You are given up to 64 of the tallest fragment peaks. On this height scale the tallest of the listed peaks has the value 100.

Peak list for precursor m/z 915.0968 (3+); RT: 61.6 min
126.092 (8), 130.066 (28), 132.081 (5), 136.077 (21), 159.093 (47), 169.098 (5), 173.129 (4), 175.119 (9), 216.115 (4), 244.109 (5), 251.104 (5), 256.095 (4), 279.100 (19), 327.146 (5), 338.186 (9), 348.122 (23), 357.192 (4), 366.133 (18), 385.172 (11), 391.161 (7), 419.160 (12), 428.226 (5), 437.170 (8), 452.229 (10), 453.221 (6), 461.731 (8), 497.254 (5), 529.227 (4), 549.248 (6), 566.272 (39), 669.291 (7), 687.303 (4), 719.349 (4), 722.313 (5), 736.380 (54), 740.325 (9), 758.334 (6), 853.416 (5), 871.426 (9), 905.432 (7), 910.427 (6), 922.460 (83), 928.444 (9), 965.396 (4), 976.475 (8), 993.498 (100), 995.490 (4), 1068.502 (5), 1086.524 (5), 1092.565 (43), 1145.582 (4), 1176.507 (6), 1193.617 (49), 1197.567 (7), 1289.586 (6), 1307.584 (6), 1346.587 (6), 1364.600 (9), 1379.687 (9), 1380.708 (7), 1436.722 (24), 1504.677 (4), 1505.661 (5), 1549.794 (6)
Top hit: YDSAPATDGSGTALGWTVAWK[+42.0106]NNYR (90%)
PTMs: acetylation on K21
Chemical formula: C122H175N33O40
Monoisotopic mass: 2742.2674 Da
Share of listed intensity explained: 81%
Bond coverage: 16 of 24
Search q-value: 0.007
Protein's organism: Streptomyces avidinii
Observed mass: 2742.269 Da
Matched peaks: 126.092: immonium K(ac)-NH3, 136.077: immonium Y, 159.093: immonium W, 169.098: int(AP), 175.119: y1+, 216.115: int(GW-CO), 244.109: int(GW), 251.104: a2+, 279.100: b2+, 338.186: y2+, 348.122: b3-H2O+, 357.192: int(WK[+42.0106]), 366.133: b3+, 385.172: int(PATD), 419.160: b4-H2O+, 437.170: b4+, 452.229: y3+, 453.221: y6-NH3++, 461.731: y6++, 497.254: y7++, 529.227: int(PATDGS), 549.248: y4-NH3+, 566.272: y4+, 719.349: y5-NH3+, 736.380: y5+, 905.432: y6-NH3+, 922.460: y6+, 965.396: b10+, 976.475: y7-NH3+, 993.498: y7+, 1092.565: y8+, 1193.617: y9+, 1289.586: b14-H2O+, 1307.584: b14+, 1346.587: b15-H2O+, 1364.600: b15+, 1379.687: y10+, 1436.722: y11+, 1549.794: y12+

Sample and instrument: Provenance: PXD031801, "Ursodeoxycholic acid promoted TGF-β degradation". The analysed material came from Mus musculus. The sample: strain: HEK293T; material: immunoprecipitate from cells. Protease used: trypsin. For these measurements the instrument was Orbitrap Fusion Lumos and fragmentation was done by HCD.